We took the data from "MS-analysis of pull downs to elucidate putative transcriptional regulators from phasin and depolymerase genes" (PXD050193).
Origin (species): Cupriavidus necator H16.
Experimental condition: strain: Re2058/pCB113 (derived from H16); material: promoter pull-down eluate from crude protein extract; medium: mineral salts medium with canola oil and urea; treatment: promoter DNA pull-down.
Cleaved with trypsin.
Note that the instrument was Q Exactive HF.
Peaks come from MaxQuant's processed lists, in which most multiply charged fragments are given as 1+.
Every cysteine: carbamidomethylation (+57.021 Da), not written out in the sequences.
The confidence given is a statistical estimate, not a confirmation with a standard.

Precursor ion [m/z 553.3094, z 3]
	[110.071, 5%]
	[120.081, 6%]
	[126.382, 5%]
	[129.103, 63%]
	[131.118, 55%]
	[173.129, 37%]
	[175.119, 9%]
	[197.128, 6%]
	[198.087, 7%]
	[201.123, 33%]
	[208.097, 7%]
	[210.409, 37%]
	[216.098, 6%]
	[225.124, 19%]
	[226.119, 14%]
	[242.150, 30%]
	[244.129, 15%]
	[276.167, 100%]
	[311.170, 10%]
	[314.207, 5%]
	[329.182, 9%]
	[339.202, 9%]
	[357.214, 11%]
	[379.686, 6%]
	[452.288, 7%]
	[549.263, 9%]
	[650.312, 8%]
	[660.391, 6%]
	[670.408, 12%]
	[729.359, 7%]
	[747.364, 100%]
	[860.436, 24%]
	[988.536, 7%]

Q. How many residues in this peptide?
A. It has 15 residues.

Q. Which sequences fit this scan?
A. IQSILDKLPTASDTR (99%)

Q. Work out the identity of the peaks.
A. {"SI-28 internal": 173.129, "y1": 175.119, "QS-18 internal": 198.087, "SI internal": 201.123, "QS internal": 216.098, "b2-17": 225.124, "b2": 242.150, "DK internal": 244.129, "y2": 276.167, "b3-18": 311.170, "SIL internal": 314.207, "b3": 329.182, "LDK internal": 357.214, "y5": 549.263, "y6": 650.312, "y7-18": 729.359, "y7": 747.364, "y9": 988.536}

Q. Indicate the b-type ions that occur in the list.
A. b2 and b3.

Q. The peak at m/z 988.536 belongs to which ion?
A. m/z: 988.536 | Ion: y9 | Description: the last 9 residues (KLPTASDTR), charge 1+

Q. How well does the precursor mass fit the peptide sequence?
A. The m/z calculates to 553.3088, so the error is +1.0 ppm.